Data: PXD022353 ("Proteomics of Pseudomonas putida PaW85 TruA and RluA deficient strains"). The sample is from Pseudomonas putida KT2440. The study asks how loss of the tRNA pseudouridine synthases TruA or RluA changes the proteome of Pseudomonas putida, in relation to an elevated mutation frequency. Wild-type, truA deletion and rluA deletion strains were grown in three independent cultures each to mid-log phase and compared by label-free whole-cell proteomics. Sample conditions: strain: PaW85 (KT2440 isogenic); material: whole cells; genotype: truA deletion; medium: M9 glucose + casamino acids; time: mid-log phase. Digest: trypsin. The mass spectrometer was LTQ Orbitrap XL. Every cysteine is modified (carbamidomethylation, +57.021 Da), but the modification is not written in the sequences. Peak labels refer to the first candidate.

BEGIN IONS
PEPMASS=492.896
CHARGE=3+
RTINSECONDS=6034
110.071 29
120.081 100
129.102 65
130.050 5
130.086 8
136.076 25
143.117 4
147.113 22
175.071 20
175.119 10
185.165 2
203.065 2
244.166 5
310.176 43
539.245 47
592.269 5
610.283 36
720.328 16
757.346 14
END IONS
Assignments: 120.08: immonium F, 129.10: y1-H2O, 130.09: y1-NH3, 136.08: immonium Y, 147.11: y1, 175.07: a2, 203.07: b2, 310.18: y2, 539.25: y5, 592.27: b5, 610.28: y6, 720.33: b6, 757.35: y7
Putative peptide: DSNKFQFAGGDYK
Match confidence: confident, 99%
PTMs: none
Chemical formula: C66H93N17O22
Share of listed intensity explained: 88%
Bond coverage: 7 of 12
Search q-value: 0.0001
Source protein: Outer-membrane porin E (oprE, Q88R99)
Measured neutral mass: 1475.666 Da
Residues the ladder does not order: D1-S2, N3-F5, G9-D11